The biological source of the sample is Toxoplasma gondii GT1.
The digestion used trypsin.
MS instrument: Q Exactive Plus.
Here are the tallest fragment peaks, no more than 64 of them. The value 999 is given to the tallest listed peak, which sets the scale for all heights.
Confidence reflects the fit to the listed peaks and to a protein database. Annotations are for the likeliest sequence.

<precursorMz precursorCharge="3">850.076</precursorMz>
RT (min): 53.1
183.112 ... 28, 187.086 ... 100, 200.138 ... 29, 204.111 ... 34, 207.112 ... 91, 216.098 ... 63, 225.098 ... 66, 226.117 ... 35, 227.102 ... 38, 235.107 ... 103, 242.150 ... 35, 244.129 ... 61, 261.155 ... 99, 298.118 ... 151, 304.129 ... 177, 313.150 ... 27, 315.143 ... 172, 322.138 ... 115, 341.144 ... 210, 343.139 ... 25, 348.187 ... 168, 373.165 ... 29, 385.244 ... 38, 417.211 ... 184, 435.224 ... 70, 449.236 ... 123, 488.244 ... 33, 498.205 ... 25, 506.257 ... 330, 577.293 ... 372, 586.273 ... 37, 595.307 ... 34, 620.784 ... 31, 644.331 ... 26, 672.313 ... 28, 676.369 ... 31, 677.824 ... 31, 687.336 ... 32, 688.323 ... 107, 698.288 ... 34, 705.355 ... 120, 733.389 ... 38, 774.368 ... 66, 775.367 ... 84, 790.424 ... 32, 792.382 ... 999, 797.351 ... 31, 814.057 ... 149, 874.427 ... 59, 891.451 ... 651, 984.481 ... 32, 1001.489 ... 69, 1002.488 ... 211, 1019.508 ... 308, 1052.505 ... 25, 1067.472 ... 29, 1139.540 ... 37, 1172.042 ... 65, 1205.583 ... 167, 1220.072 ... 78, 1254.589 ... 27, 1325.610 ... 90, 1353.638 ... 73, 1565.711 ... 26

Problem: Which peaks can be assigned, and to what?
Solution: 261.155 -> y2 +NK; 348.187 -> y3 +S; 449.236 -> y4 +T; 506.257 -> y5 +G; 577.293 -> y6 +A; 705.355 -> y7 +Q; 792.382 -> y8 +S; 891.451 -> y9 +V; 1019.508 -> y10 +Q; 1205.583 -> y11 +W; 235.107 -> b2 +YA; 322.138 -> b3 +S; 435.224 -> b4 +I; 676.369 -> b6 +LQ; 733.389 -> b7 +G; 244.129 -> y2-NH3; 488.244 -> y5-H2O; 687.336 -> y7-H2O; 688.323 -> y7-NH3; 774.368 -> y8-H2O; 874.427 -> y9-NH3; 1001.489 -> y10-H2O; 1002.488 -> y10-NH3; 304.129 -> b3-H2O; 417.211 -> b4-H2O; 1052.505 -> b10-H2O; 1139.540 -> b11-H2O; 1325.610 -> b12-H2O; 207.112 -> a2; 216.098 -> int. SQ; 242.150 -> int. LQ; 315.143 -> int. WQ; 373.165 -> int. WW; 385.244 -> int. ASIL

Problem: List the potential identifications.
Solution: YASILQGYSSSWWQVSQAGTSNK (99%)

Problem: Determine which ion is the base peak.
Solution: Ion y8 is the peak at m/z 792.382: the last 8 residues (SQAGTSNK), charge 1+.

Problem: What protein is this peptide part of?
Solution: SAG-related sequence SRS51 (TGGT1_308840, S7W107), residues 270 to 292.